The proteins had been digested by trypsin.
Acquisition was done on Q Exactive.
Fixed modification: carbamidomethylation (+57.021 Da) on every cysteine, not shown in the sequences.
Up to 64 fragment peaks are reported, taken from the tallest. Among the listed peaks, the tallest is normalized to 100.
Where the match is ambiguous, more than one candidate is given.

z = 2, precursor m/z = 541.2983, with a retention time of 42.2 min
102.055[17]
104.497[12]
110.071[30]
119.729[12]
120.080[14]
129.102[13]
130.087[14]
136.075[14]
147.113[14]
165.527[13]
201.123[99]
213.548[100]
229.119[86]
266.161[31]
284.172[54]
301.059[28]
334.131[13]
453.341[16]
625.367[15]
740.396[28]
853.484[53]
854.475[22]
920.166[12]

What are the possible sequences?
VELDDLLHK [firm, 99%]

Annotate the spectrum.
147.113 y1
284.172 y2
625.367 y5
740.396 y6
853.484 y7
229.119 b2
129.102 y1-H2O
130.087 y1-NH3
266.161 y2-H2O
201.123 a2
102.055 Imm-E
110.071 Imm-H

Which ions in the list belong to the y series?
y1, y2, y5, y6 and y7.